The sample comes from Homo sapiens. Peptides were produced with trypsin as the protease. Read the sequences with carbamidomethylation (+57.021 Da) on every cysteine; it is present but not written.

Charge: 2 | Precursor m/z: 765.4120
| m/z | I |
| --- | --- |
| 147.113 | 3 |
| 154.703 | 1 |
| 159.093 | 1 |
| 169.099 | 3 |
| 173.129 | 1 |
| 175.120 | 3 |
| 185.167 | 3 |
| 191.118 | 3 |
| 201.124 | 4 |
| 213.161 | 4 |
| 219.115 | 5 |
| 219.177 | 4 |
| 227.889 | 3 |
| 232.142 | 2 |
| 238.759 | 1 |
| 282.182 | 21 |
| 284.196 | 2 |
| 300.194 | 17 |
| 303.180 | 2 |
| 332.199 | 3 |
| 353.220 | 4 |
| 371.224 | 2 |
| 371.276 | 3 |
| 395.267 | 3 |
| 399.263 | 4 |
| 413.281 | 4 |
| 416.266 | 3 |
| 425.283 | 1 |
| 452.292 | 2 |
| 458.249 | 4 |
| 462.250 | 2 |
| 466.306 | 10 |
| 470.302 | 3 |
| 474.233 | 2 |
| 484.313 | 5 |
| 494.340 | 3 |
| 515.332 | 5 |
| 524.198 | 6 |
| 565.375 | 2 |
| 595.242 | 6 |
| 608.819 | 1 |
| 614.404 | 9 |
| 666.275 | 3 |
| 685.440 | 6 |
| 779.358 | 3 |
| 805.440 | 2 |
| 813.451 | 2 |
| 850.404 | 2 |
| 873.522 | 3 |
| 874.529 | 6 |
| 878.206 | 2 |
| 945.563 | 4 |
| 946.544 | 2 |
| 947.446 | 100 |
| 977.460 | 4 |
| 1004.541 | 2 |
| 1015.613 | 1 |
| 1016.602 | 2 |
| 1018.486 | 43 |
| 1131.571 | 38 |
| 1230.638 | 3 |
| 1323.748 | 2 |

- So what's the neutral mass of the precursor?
  Multiplying (m/z − 1.00728) by 2 gives a neutral mass of 1528.809 Da.

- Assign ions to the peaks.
  147.113 [y1], 169.099 [b2-H2O], 173.129 [int. SL-CO], 185.167 [int. LV-CO], 201.124 [int. SL], 213.161 [int. LV], 282.182 [b3-H2O], 284.196 [int. VLA], 300.194 [b3], 353.220 [int. LAPA], 399.263 [b4], 413.281 [int. SLVL], 474.233 [y9²⁺], 494.340 [b5-H2O], 524.198 [y4], 565.375 [b6-H2O], 595.242 [y5], 666.275 [y6], 779.358 [y7], 850.404 [y8], 947.446 [y9], 1018.486 [y10], 1131.571 [y11], 1230.638 [y12]

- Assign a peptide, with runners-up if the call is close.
  VSLVLAPALAACGCK
How sure: near certain, 99%
Other contenders: nothing close
Likely co-fragmented peptide: AFLEVNEEGSEAAASTAVVIAGR (3+), giving 175.120 [y1], 219.115 [b2], 232.142 [y2], 303.180 [y3], 332.199 [b3], 416.266 [y4], 515.332 [y5], 614.404 [y6], 685.440 [y7], 873.522 [y9]